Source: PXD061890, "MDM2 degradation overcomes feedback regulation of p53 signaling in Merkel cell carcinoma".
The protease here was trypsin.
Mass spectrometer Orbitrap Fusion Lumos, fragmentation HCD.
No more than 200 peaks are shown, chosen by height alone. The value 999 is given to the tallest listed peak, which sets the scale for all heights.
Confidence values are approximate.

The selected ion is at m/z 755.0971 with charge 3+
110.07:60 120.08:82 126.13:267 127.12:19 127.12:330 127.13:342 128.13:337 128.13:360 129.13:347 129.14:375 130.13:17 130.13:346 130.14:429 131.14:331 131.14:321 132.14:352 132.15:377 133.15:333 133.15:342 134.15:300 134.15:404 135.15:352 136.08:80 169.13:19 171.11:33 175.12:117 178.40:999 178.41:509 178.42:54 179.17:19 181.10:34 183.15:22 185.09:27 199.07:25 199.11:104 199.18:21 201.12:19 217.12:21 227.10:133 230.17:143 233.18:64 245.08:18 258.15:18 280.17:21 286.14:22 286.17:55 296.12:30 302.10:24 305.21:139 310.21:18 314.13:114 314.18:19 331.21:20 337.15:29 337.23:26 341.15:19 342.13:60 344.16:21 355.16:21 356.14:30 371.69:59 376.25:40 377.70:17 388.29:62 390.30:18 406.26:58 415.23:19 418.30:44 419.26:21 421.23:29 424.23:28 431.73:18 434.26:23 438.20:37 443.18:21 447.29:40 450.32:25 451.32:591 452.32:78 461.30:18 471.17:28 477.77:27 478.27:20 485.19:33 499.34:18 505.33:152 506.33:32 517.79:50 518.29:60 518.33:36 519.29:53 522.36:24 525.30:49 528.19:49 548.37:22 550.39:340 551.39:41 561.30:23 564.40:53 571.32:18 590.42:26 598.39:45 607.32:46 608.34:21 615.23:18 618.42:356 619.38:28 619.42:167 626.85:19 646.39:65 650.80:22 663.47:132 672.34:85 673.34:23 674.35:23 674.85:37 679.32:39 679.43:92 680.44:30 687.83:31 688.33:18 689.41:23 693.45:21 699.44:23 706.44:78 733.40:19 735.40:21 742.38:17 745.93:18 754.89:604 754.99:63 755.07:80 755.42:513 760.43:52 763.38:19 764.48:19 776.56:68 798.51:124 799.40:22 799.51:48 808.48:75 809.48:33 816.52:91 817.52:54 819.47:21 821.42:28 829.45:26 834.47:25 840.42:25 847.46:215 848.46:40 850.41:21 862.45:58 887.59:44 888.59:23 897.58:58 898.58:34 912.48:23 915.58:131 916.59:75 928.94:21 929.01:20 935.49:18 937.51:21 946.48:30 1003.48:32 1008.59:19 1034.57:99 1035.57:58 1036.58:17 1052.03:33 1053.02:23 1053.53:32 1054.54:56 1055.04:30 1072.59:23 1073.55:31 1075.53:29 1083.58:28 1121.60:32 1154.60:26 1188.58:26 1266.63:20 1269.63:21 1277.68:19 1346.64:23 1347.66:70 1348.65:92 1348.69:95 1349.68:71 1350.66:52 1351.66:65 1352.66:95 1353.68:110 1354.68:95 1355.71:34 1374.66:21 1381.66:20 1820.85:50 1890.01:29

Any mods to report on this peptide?
Yes, it has a TMTpro tag on the N-terminus and a TMTpro tag on K16.

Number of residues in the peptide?
16 residues long.

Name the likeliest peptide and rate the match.
(+304.21)-AAAQNSPEDEGLLIVK(+304.21) - secure

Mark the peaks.
y1+ at 451.32; y2+ at 550.39; y3+ at 663.47; y4+ at 776.56; b1+ at 376.25; b2+ at 447.29; b3+ at 518.33; b4+ at 646.39; b5+ at 760.43; b6+ at 847.46; b8+ at 1073.55; b9+ at 1188.58; b11+ at 1374.66; b6-H2O+ at 829.45; a6+ at 819.47; internal-SPE-H2O at 296.12; internal-DEG at 302.10; internal-SPE at 314.13; internal-PED at 342.13; internal-PEDE at 471.17; internal-PEDEG at 528.19; intact tag at 305.21; reporter ion at 126.13; reporter ion at 127.12; reporter ion at 127.12; reporter ion at 127.13; reporter ion at 128.13; reporter ion at 128.13; reporter ion at 129.13; reporter ion at 129.14; reporter ion at 130.13; reporter ion at 130.13; reporter ion at 130.14; reporter ion at 131.14; reporter ion at 131.14; reporter ion at 132.14; reporter ion at 132.15; reporter ion at 133.15; reporter ion at 133.15; reporter ion at 134.15; reporter ion at 134.15; reporter ion at 135.15; y1+ isotope at 452.32; y2+ isotope at 551.39; b6+ isotope at 848.46
Probably co-isolated: (+304.21)-TVLPTVPESPEEEVK(+304.21) (3+), giving b2+ at 505.33; b3+ at 618.42; y3+ at 679.43; y4+ at 808.48; b5+ at 816.52; b6+ at 915.58; y5+ at 937.51; y6+ at 1034.57; y7+ at 1121.60